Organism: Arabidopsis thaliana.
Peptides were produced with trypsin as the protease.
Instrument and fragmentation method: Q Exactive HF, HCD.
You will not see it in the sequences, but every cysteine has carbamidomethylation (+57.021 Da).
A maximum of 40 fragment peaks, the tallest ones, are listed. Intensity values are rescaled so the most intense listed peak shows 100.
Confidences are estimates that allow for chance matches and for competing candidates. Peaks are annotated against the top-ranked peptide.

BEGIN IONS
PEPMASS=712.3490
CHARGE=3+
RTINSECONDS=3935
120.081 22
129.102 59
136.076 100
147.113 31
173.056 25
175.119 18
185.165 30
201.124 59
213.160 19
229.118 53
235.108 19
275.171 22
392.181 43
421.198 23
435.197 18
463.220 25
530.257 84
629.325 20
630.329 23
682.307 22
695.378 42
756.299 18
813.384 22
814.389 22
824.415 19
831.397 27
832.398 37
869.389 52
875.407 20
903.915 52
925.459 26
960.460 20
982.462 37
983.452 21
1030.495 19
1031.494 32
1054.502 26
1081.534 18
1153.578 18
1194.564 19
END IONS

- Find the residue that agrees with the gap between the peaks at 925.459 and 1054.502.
  A gap of 129.043 fits glutamate (E), residue mass 129.043.

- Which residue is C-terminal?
  K, lysine.

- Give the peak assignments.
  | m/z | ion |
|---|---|
| 129.102 | y1-H2O |
| 136.076 | Y immonium |
| 147.113 | y1 |
| 275.171 | y2 |
| 435.197 | b7++ |
| 695.378 | y6 |
| 756.299 | b6 |
| 824.415 | y7 |
| 869.389 | b7 |
| 925.459 | y8 |
| 982.462 | b8 |
| 1054.502 | y9 |
| 1081.534 | b9 |
| 1153.578 | y10 |

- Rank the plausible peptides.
  * IQDHDM[+15.9949]LLVETEGTYVQK (0.99)